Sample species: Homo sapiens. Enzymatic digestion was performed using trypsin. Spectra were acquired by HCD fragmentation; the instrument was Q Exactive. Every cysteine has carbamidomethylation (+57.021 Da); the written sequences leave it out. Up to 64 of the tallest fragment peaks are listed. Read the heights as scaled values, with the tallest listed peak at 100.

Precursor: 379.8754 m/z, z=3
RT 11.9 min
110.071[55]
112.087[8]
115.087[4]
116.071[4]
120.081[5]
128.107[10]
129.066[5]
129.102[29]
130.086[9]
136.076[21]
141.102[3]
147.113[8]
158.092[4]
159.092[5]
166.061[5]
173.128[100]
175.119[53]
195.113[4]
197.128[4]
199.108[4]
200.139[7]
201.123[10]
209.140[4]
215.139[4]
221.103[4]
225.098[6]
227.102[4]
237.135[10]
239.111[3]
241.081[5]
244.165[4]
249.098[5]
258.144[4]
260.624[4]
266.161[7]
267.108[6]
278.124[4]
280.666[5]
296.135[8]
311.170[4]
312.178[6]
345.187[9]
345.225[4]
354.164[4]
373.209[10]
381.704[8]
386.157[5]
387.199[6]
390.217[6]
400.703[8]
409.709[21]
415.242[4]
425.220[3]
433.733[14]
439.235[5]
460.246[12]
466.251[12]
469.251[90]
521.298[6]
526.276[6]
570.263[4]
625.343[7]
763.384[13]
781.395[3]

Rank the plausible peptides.
SIASHVRPDR 99%

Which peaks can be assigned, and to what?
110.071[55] [Imm-H]
112.087[8] [Imm-R-NH3]
115.087[4] [?]
116.071[4] [?]
120.081[5] [?]
128.107[10] [?]
129.066[5] [?]
129.102[29] [?]
130.086[9] [?]
136.076[21] [?]
141.102[3] [?]
147.113[8] [?]
158.092[4] [y1-NH3]
159.092[5] [?]
166.061[5] [?]
173.128[100] [a2]
175.119[53] [y1]
195.113[4] [?]
197.128[4] [?]
199.108[4] [?]
200.139[7] [?]
201.123[10] [b2]
209.140[4] [internal HV-CO]
215.139[4] [?]
221.103[4] [?]
225.098[6] [internal SH]
227.102[4] [?]
237.135[10] [internal HV]
239.111[3] [?]
241.081[5] [?]
244.165[4] [a3]
249.098[5] [?]
258.144[4] [?]
260.624[4] [?]
266.161[7] [?]
267.108[6] [?]
278.124[4] [internal ASH-H2O]
280.666[5] [?]
296.135[8] [internal ASH]
311.170[4] [?]
312.178[6] [?]
345.187[9] [?]
345.225[4] [?]
354.164[4] [?]
373.209[10] [?]
381.704[8] [y6-NH3++]
386.157[5] [?]
387.199[6] [y3]
390.217[6] [y6++]
400.703[8] [?]
409.709[21] [?]
415.242[4] [?]
425.220[3] [y7-NH3++]
433.733[14] [y7++]
439.235[5] [?]
460.246[12] [y8-H2O++]
466.251[12] [?]
469.251[90] [y8++]
521.298[6] [?]
526.276[6] [y4-NH3]
570.263[4] [?]
625.343[7] [y5-NH3]
763.384[13] [?]
781.395[3] [?]

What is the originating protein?
ATP-dependent RNA helicase DDX42 (DDX42, Q86XP3), residues 423 to 432.

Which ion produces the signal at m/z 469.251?
At m/z 469.251 the ion is y8++, which denotes the last 8 residues (ASHVRPDR), charge 2+.

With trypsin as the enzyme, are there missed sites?
None.

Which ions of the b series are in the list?
b2.